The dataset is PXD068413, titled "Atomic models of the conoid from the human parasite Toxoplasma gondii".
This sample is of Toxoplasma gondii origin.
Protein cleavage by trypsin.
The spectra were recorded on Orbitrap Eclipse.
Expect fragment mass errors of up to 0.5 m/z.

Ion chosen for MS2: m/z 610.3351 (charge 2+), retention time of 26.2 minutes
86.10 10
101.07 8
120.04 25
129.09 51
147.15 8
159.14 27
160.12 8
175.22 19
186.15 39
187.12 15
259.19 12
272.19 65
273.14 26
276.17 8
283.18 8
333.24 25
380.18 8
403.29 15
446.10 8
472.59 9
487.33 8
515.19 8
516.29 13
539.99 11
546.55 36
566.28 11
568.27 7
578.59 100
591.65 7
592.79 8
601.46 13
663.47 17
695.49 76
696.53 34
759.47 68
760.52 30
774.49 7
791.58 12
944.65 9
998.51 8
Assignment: GAFGKPM[Oxidation]GLVAR (prob. 0.99)
Modified residues: oxidation on M7
Molecular formula: C54H90N16O14S
Matched intensity: 37%
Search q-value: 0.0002
Species: Toxoplasma gondii
Fragment ions: 175.22 -> y1 | 759.47 -> y7 | 380.18 -> y7 2+ | 944.65 -> y9 | 546.55 -> y10 2+ | 129.09 -> b2 | 276.17 -> b3 | 333.24 -> b4 | 259.19 -> b3-NH3 | 101.07 -> a2 | 601.46 -> p-H2O 2+ | 86.10 -> Imm-L/I | 120.04 -> Imm-F | 760.52 -> y7 13C